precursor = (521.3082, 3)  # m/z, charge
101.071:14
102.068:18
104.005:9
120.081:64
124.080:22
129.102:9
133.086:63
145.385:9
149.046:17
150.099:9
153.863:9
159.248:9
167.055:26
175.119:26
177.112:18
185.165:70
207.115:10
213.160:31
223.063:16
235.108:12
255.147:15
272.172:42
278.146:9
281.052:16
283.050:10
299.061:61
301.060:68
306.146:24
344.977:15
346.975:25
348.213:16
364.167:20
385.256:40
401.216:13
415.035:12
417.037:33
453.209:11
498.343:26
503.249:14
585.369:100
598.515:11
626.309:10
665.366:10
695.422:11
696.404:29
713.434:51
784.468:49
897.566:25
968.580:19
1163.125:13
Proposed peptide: LVFSFALAQSLIPR - 99%
Elemental formula: C75H120N18O18; Monoisotopic mass: 1560.9028 Da; Precursor error: -0.0 ppm; Intensity explained: 51%; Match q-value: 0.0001; Protein match: Mitochondrial GTP/GDP carrier protein 1 (GGC1, P38988); Species: Saccharomyces cerevisiae; Neutral mass: 1560.903 Da
Fragment matches: [(175.119, "y1"), (272.172, "y2"), (385.256, "y3"), (498.343, "y4"), (585.369, "y5"), (713.434, "y6"), (784.468, "y7"), (213.160, "b2"), (665.366, "b6"), (255.147, "y2-NH3"), (695.422, "y6-H2O"), (696.404, "y6-NH3"), (348.213, "y6-H2O 2+"), (185.165, "a2"), (207.115, "int FS-CO"), (235.108, "int FS"), (306.146, "int SFA"), (101.071, "imm Q"), (120.081, "imm F")]

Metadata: Sampled organism(s): Saccharomyces cerevisiae. Experimental condition: material: mitochondria. Proteins were subjected to digestion with trypsin. Acquisition was done on Orbitrap Exploris 480.